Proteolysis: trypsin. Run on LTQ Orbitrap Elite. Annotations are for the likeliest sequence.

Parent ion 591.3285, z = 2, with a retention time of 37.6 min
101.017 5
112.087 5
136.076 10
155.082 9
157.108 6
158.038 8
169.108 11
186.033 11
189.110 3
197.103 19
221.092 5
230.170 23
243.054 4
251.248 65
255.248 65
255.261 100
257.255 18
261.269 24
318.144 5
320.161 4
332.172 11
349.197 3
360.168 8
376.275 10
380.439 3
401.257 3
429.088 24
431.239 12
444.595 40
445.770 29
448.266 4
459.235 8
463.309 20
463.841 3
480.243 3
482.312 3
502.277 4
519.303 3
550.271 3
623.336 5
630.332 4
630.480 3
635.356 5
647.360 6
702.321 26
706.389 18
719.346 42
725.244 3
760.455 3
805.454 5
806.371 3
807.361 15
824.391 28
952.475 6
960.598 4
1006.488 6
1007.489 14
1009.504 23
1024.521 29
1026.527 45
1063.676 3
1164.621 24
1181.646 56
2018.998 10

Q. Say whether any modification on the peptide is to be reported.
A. Yes, modified as follows: a TMT 6/10/11-plex tag on K9.

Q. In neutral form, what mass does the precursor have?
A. From (m/z − 1.00728) × 2 we get 1180.642 Da.

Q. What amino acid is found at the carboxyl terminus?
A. It is lysine (K).

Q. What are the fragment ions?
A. y1 376.28, y2 463.31, y4 635.36, y5 706.39, y6 805.45, b7 719.35, b8 806.37, b2-NH3 197.10, b3-NH3 360.17, b4-NH3 459.24, b7-NH3 702.32, a3 349.20, parent 1181.65, immonium R-NH3 112.09, immonium Y 136.08, whole tag 230.17

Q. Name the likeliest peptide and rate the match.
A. RGYVAGDSK(tmt)
Confidence in the match: near certain

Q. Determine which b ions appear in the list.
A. b7 and b8.

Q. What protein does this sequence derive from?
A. Elongation factor 1-alpha (A0A3Q2DBM8), residues 322 to 330 (shared; other genes: 1).